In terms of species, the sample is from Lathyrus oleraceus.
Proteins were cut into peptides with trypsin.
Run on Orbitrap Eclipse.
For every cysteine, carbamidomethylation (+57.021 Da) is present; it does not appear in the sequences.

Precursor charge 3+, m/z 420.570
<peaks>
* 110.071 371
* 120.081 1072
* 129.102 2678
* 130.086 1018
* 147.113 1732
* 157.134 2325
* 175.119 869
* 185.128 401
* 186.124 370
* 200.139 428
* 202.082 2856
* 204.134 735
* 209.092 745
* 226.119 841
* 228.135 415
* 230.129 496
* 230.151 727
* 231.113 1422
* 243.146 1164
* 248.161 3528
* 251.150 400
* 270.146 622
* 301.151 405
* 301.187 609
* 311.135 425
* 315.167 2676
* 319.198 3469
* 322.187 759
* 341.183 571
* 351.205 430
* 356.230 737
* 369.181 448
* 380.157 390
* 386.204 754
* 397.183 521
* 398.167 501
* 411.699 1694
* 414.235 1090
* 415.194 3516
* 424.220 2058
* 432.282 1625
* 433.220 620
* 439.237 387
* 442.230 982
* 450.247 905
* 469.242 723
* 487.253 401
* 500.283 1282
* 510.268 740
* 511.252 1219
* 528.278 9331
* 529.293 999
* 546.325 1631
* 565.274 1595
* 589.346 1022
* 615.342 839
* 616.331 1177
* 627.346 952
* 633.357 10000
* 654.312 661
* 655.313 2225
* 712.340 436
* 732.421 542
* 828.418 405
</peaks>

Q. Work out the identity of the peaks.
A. y1 +K = 147.11; y2 +T = 248.16; y3 +A = 319.20; y4 +L = 432.28; y5 +N = 546.33; y6 +S = 633.36; y7 +V = 732.42; b2 +NK = 243.15; b4 +GD = 415.19; b5 +L = 528.28; b6 +V = 627.35; b8 +SN = 828.42; y1-H2O = 129.10; y1-NH3 = 130.09; y2-H2O = 230.15; y3-H2O = 301.19; y6-H2O = 615.34; y6-NH3 = 616.33; y10-H2O++ = 500.28; b2-NH3 = 226.12; b4-H2O = 397.18; b4-NH3 = 398.17; b5-H2O = 510.27; b5-NH3 = 511.25; LA-CO internal = 157.13; LA internal = 185.13; KG internal = 186.12; NL-CO internal = 200.14; SN internal = 202.08; NL internal = 228.14; KGD internal = 301.15; SNL internal = 315.17; SNLA internal = 386.20; KGDL internal = 414.24

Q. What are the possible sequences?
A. NKGDLVSNLATK (99%)

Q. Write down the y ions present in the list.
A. y1, y2, y3, y4, y5, y6 and y7.